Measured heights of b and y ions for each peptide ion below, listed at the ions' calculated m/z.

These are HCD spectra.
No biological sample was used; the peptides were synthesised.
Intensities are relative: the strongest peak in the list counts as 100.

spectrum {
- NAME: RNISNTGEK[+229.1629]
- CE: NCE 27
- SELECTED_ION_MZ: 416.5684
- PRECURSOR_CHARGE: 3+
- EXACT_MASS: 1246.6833
#ProductMz	Rel. Int.	annotation
236.1373	4	b4++
271.1513	5	b2+
332.1974	3	y4++
343.6826	11	b6++
376.2757	100	y1+
384.2354	19	b3+
471.2674	19	b4+
505.3183	43	y2+
562.3398	46	y3+
585.3104	43	b5+
663.3875	6	y4+
686.3580	7	b6+
743.3795	7	b7+
}

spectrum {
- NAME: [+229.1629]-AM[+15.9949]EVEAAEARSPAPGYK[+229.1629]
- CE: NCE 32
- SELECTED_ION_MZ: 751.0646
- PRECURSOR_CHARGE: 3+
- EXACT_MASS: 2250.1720
#ProductMz	Rel. Int.	annotation
588.3403	100	y9++
693.4133	33	y4+
723.8987	33	y12++
861.5032	17	y6+
}

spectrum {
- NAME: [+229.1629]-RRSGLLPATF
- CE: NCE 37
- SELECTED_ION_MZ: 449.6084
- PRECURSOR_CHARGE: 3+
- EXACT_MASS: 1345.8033
#ProductMz	Rel. Int.	annotation
166.0863	100	y1+
267.1339	26	y2+
271.6898	3	b2++
343.7166	13	b4++
400.2586	39	b5++
456.8007	78	b6++
505.3271	58	b7++
540.8456	37	b8++
686.4259	4	b4+
799.5100	8	b5+
912.5941	7	b6+
1009.6468	3	b7+
}

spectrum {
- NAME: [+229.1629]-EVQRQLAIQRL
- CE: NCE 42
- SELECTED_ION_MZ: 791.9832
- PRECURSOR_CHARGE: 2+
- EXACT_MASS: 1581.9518
#ProductMz	Rel. Int.	annotation
288.2030	17	y2+
359.2128	100	b1+
416.2616	21	y3+
435.7534	10	b5++
458.2812	43	b2+
492.2954	20	b6++
527.8140	64	b7++
529.3456	14	y4+
584.3560	30	b8++
586.3398	35	b3+
600.3828	29	y5+
612.8804	33	y10++
648.3853	49	b9++
713.4669	24	y6+
726.4359	64	b10++
742.4409	23	b4+
841.5254	20	y7+
1054.6206	21	b7+
1167.7047	22	b8+
1295.7633	41	b9+
}

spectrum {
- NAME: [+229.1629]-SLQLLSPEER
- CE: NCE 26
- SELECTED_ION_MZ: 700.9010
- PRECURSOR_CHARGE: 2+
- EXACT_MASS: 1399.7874
#ProductMz	Rel. Int.	annotation
304.1616	100	y2+
317.2022	18	b1+
430.2863	18	b2+
530.2569	18	y4+
558.3448	9	b3+
617.2889	27	y5+
671.4290	27	b4+
730.3730	18	y6+
784.5130	36	b5+
843.4570	9	y7+
871.5450	45	b6+
971.5156	18	y8+
1084.5997	18	y9+
1097.6404	73	b8+
1226.6830	27	b9+
}

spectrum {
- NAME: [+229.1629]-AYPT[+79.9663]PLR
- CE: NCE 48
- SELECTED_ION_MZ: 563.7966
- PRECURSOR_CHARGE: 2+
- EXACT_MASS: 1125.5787
#ProductMz	Rel. Int.	annotation
175.1190	100	y1+
288.2030	4	y2+
301.2073	86	b1+
385.2558	45	y3+
464.2707	92	b2+
561.3234	3	b3+
}

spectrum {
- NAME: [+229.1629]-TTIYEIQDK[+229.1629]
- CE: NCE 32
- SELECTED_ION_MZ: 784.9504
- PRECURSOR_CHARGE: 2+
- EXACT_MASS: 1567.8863
#ProductMz	Rel. Int.	annotation
331.2179	28	b1+
376.2757	100	y1+
432.2656	38	b2+
491.3027	23	y2+
545.3496	43	b3+
619.3613	34	y3+
708.4130	27	b4+
732.4453	28	y4+
837.4556	57	b5+
861.4879	23	y5+
950.5396	30	b6+
1024.5513	42	y6+
1078.5981	13	b7+
1137.6353	15	y7+
1193.6251	47	b8+
1238.6830	26	y8+
}

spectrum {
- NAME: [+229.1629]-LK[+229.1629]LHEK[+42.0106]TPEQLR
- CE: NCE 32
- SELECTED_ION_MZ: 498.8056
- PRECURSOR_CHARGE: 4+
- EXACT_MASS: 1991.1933
#ProductMz	Rel. Int.	annotation
175.1190	8	y1+
288.2030	2	y2+
317.5566	5	b4+++
321.6821	31	y5++
350.7597	3	b2++
360.5708	11	b5+++
372.2060	4	y6++
407.3018	19	b3++
416.2616	11	y3+
417.2726	60	b6+++
450.9552	27	b7+++
475.8312	65	b4++
521.7800	2	y8++
540.3525	37	b5++
545.3042	11	y4+
625.4053	21	b6++
642.3569	100	y5+
675.9291	16	b7++
743.4046	27	y6+
788.9768	3	b9++
853.0061	2	b10++
913.5101	6	y7+
1042.5527	2	y8+
}

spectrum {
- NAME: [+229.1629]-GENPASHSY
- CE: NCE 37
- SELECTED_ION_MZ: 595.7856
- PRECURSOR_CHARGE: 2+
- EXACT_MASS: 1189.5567
#ProductMz	Rel. Int.	annotation
182.0812	4	y1+
269.1132	5	y2+
287.1917	2	b1+
406.1721	13	y3+
416.2343	12	b2+
461.7326	11	b7++
493.2041	5	y4+
505.2487	21	b8++
530.2772	83	b3+
627.3300	16	b4+
661.2940	4	y6+
698.3671	65	b5+
785.3991	100	b6+
922.4580	2	b7+
}

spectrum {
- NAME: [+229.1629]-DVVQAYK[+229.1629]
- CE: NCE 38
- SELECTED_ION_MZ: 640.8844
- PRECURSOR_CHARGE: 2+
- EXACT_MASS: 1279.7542
#ProductMz	Rel. Int.	annotation
345.1971	100	b1+
376.2757	49	y1+
444.2656	69	b2+
539.3391	36	y2+
543.3340	49	b3+
610.3762	37	y3+
671.3926	42	b4+
738.4348	30	y4+
742.4297	28	b5+
837.5032	22	y5+
905.4930	8	b6+
936.5716	12	y6+
}

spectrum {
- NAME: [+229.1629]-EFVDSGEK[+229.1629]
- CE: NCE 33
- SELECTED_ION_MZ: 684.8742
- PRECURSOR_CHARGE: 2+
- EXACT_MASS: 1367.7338
#ProductMz	Rel. Int.	annotation
359.2128	74	b1+
376.2757	45	y1+
505.3183	6	y2+
506.2812	42	b2+
562.3398	16	y3+
605.3496	30	b3+
649.3718	100	y4+
720.3766	88	b4+
764.3987	38	y5+
807.4086	8	b5+
863.4672	18	y6+
993.4727	13	b7+
1010.5356	26	y7+
}

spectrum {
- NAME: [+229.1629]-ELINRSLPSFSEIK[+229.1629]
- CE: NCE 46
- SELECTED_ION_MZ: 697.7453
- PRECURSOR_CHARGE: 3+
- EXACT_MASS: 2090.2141
#ProductMz	Rel. Int.	annotation
359.2128	86	b1+
376.2757	69	y1+
426.7551	1	y5++
428.2661	21	b5++
471.7821	9	b6++
472.2969	100	b2+
489.3598	36	y2+
528.3242	4	b7++
576.8505	2	b8++
585.3809	59	b3+
618.4024	12	y3+
620.3666	7	b9++
693.9008	4	b10++
699.4238	27	b4+
705.4344	20	y4+
737.4168	4	b11++
801.9381	4	b12++
852.5028	9	y5+
855.5250	5	b5+
867.0116	1	y13++
939.5349	8	y6+
942.5570	3	b6+
1036.5876	13	y7+
1055.6411	2	b7+
1239.7258	1	b9+
1602.8689	1	b12+
}

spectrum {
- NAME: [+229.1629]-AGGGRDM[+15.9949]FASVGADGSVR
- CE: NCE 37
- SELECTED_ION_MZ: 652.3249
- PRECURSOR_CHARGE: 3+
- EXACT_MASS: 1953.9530
#ProductMz	Rel. Int.	annotation
120.0811	17	imm F
175.1190	39	y1+
301.2073	9	b1+
314.6901	9	b5++
372.2035	30	b6++
418.2408	100	y4+
472.2717	4	b4+
533.2678	4	y5+
598.2900	9	b10++
604.3049	4	y6+
647.8242	4	b11++
661.3264	35	y7+
676.3350	9	b12++
760.3948	13	y8+
769.3669	13	b14++
841.3937	4	b16++
847.4268	22	y9+
918.4639	13	y10+
1065.5323	4	y11+
}